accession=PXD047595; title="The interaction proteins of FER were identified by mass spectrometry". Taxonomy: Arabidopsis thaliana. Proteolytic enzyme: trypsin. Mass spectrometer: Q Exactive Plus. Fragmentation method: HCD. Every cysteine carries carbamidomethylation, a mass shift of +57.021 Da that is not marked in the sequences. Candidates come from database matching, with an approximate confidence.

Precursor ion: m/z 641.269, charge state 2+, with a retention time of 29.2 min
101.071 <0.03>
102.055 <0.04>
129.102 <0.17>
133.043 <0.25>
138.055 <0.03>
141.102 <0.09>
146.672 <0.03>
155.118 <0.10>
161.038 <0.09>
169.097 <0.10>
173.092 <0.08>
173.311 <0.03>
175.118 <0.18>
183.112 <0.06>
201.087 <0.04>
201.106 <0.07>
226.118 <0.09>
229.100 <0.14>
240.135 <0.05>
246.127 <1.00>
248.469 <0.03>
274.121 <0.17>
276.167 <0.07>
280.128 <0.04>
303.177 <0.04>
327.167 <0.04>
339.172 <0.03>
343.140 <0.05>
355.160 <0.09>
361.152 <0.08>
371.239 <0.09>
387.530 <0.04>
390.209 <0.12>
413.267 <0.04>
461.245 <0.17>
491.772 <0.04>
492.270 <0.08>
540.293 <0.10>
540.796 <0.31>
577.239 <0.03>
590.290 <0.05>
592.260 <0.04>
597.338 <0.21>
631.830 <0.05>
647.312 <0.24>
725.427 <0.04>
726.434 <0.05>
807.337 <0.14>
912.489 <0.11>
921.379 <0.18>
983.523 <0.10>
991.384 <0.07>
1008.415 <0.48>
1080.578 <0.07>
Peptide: CLSNCGEASQR
Posterior probability: 0.99
Close rivals: n/a
PTMs: only the fixed ones
Calculated mass: 1280.5238 Da
Matched intensity: 55%
Cleavages seen: 9 of 10
Neutral mass: 1280.523 Da
Identified fragments:
y1+: 175.118
y2+: 303.177
y3+: 390.209
y4+: 461.245
y5+: 590.290
y6+: 647.312
y7+: 807.337
y8+: 921.379
y9+: 1008.415
b2+: 274.121
b3+: 361.152
y9-NH3+: 991.384
b3-H2O+: 343.140
a1+: 133.043
a2+: 246.127
EA-CO internal: 173.092
EA internal: 201.087
immonium Q: 101.071
immonium E: 102.055